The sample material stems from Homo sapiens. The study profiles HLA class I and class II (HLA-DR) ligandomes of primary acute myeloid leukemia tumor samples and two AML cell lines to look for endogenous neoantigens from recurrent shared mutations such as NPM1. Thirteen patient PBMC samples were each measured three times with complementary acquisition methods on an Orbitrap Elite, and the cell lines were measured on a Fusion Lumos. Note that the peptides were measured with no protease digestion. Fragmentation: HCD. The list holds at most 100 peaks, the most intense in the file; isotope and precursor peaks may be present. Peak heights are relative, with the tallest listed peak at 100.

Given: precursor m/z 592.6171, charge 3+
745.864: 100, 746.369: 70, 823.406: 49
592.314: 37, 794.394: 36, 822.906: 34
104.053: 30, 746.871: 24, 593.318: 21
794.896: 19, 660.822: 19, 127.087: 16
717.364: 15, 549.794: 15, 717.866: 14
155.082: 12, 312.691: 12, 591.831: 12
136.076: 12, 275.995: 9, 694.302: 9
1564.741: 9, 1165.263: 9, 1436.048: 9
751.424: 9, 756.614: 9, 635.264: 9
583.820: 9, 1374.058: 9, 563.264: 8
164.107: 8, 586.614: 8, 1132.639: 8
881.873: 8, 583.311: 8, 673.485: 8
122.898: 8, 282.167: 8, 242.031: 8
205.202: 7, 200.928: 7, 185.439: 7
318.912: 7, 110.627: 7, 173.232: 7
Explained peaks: 563.264 (y5), 694.302 (y6), 660.822 (y13++), 717.364 (y14++), 745.864 (y15++), 794.394 (y16++), 822.906 (y17++), 823.406 (b8-NH3), 586.614 (parent-H2O+++), 127.087 (int(GP-CO)), 155.082 (int(GP)), 104.053 (Imm-M), 717.866 (y14++ M+1), 746.369 (y15++ M+1), 746.871 (y15++ M+2), 794.896 (y16++ M+1)
Sequence: MGPGIDRLGGAGMERMGA
Confidence: 90%
Alternatives: n/a
Molecular formula: C71H122N24O23S3
Calculated monoisotopic mass: 1774.8277 Da
Precursor mass error: +1.0 ppm
Protein match: Heterogeneous nuclear ribonucleoprotein M (HNRNPM, P52272)
Residues: 404-421
Observed mass: 1774.829 Da